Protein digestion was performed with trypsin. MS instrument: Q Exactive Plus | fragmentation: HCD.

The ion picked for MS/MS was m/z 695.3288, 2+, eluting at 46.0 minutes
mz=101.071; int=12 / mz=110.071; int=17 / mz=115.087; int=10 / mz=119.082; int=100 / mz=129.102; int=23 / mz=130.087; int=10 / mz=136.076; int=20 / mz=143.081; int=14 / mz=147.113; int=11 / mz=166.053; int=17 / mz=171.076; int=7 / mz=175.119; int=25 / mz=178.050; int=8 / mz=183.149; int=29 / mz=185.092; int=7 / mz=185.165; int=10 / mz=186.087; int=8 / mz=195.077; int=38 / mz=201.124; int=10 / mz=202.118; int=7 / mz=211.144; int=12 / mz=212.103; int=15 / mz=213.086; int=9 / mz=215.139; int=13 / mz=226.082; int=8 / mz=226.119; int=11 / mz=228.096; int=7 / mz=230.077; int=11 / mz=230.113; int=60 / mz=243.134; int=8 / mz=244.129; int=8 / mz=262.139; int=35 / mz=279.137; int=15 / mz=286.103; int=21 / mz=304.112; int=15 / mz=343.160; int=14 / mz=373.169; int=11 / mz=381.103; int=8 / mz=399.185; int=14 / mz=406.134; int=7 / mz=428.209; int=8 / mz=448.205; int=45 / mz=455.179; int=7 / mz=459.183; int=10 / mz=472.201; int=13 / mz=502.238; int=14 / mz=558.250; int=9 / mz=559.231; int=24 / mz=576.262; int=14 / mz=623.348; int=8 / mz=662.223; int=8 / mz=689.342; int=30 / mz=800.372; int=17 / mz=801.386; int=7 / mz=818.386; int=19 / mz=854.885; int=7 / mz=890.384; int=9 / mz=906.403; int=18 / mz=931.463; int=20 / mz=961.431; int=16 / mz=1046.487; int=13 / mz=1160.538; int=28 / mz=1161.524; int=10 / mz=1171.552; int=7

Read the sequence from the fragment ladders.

With a charge of 2+, the precursor at m/z 695.3288 amounts to 1388.643 Da as a neutral molecule.

y ladder as read from the C-terminus, with water plus a proton (19.018) as the base:
y1 147.113: +128.095 = K
y2 262.139: +115.026 = D
y ion 448.205: +186.066 = a gap, perhaps W, or A + D, or E + G
y ion 576.262: +128.057 = Q
y ion 689.342: +113.080 = L/I
y ion 818.386: +129.044 = E
y ion 931.463: +113.077 = L/I
y ion 1046.487: +115.024 = D
y ion 1160.538: +114.051 = N
From the final y ion to the whole peptide (MH+): 229.11 = a gap, perhaps Q + T

Starting from a proton (1.007), the b series reads from the N-terminus:
b2 230.113: +229.106 = a gap, perhaps Q + T
b4 459.183: +229.070 = a gap, perhaps D + N

Putting the steps together: {229.106}NDLELQ{186.066}DK. This is not a full sequence. L is written for L/I.

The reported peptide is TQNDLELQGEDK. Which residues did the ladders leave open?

TQ accounts for the 229.106 gap (calc. 229.106).
GE accounts for the 186.066 gap (calc. 186.064).
Total: 1388.642 Da calculated, 1388.643 Da from the precursor.

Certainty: 99%
Ions assigned: b2 at 230.113, y4 at 448.205, y2 at 262.139, y6 at 689.342, y10 at 1160.538, y5-NH3 at 559.231, y1-H2O at 129.102, y8 at 931.463, y7 at 818.386, y7-H2O at 800.372, b2-H2O at 212.103, NDL internal at 343.160, y5 at 576.262, NDLE internal at 472.201, y9 at 1046.487, immonium Q at 101.071, y1 at 147.113, y3-H2O at 373.169, y1-NH3 at 130.087, b4 at 459.183, b2-NH3 at 213.086, y5-H2O at 558.250, y2-H2O at 244.129, a2 at 202.118